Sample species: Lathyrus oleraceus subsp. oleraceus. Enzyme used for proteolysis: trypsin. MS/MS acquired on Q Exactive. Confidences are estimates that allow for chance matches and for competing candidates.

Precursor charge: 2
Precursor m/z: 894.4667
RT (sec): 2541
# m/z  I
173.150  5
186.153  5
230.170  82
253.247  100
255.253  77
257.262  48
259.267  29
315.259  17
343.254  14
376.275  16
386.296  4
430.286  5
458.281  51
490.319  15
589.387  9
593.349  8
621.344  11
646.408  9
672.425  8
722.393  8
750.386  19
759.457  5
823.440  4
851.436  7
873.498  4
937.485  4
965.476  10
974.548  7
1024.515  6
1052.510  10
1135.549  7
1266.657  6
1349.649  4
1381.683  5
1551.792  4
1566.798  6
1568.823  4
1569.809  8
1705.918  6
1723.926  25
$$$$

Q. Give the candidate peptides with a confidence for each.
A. [TMT6plex]-IDYETNSM[Oxidation]VNK[TMT6plex]
How sure: 99%

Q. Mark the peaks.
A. 230.170 -> cleaved tag | 315.259 -> a_1 | 343.254 -> b_1 | 376.275 -> y_1 | 430.286 -> a_2 | 458.281 -> b_2 | 490.319 -> y_2 | 589.387 -> y_3 | 593.349 -> a_3 | 621.344 -> b_3 | 672.425 -> y_4-CH4SO | 722.393 -> a_4 | 750.386 -> b_4 | 759.457 -> y_5-CH4SO | 823.440 -> a_5 | 851.436 -> b_5 | 873.498 -> y_6-CH4SO | 937.485 -> a_6 | 965.476 -> b_6 | 974.548 -> y_7-CH4SO | 1024.515 -> a_7 | 1052.510 -> b_7 | 1135.549 -> b_8-CH4SO | 1266.657 -> y_9-CH4SO | 1381.683 -> y_10-CH4SO

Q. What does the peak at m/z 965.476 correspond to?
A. m/z 965.476 is due to b_6, that is, the first 6 residues (IDYETN), charge 1+.

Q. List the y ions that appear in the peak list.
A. y1, y2 and y3.

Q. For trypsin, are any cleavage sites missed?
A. No site was missed.